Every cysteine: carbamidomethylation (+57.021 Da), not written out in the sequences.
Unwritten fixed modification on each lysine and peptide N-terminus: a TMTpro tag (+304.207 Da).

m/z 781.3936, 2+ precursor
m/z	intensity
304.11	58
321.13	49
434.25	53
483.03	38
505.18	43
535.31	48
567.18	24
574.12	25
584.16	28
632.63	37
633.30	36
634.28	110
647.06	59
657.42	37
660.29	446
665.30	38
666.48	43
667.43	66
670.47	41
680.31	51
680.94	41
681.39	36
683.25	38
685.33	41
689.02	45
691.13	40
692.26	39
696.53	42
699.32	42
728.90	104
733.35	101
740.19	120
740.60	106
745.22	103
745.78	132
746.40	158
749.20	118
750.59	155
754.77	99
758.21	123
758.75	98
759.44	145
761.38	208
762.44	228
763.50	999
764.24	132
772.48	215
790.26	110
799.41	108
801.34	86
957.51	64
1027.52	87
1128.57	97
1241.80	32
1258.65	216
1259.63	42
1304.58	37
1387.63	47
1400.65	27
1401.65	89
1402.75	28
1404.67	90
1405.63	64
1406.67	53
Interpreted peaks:
1258.65,b8
772.48,prec-H2O^2+
761.38,b4
733.35,a4
1128.57,y9
1027.52,y8
801.34,y6
957.51,b6
304.11,y2
434.25,b1
535.31,b2
1387.63,b9
1259.63,b8 M+1
Candidate: ETPEPVWDER - 0.90
Modified residues: only the fixed ones | Molecular formula: C63[13C]7H105N15[15N]2O23 | Mass error: -1.2 ppm | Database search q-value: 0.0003 | Observed mass: 1560.773 Da | Residues the ladder does not order: P3-E4, P5-V6, W7-D8

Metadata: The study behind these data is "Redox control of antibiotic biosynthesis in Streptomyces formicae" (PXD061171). Source organism: Streptomyces formicae. Conditions of this sample: material: whole-cell biomass; medium: SFM agar; time: 5 days growth. Proteolysis: trypsin. Measured on Orbitrap Eclipse (CID). MS2 resolution: low (0.5 m/z tolerance).